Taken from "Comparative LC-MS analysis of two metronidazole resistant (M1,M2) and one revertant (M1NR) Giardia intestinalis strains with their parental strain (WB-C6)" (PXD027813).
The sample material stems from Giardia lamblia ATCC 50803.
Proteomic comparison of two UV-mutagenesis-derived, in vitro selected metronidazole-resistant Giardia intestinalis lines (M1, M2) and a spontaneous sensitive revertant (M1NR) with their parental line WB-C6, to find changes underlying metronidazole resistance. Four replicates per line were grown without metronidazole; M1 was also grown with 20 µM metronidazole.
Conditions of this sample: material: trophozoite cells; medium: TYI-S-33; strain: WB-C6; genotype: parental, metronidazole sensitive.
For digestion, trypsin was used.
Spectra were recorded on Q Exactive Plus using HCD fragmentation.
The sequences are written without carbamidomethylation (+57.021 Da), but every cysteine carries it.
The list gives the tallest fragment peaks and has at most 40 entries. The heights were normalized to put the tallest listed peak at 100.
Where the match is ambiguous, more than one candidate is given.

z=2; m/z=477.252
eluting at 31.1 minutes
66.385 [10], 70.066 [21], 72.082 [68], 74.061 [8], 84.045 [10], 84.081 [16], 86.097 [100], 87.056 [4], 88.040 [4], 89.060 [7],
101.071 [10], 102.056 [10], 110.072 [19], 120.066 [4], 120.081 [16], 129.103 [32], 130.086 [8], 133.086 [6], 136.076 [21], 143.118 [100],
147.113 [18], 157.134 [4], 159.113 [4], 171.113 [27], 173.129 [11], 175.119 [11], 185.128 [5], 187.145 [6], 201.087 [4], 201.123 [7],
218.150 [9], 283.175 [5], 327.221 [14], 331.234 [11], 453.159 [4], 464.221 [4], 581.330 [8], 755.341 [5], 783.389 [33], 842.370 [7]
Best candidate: AVSDSYLAK 99%
Theoretical neutral mass: 952.4866 Da
Explained intensity: 71%
Bond coverage: 5 of 8
Source protein: Uncharacterized protein (GL50803_004852, A8BTN1)
Location: 243-251
Organism: Giardia intestinalis
Neutral mass: 952.489 Da
Order taken from the database: A1-V2, S3-D4, S5-Y6
Marked peaks: imm. V (72.082); imm. K-NH3 (84.081); imm. L/I (86.097); imm. D (88.040); y1-H2O+ (129.103); y1-NH3+ (130.086); imm. Y (136.076); a2+ (143.118); y1+ (147.113); internal LA-CO (157.134); b2+ (171.113); internal LA (185.128); y2-NH3+ (201.123); y2+ (218.150); y3+ (331.234); internal SDSY (453.159); y5+ (581.330); y7+ (783.389)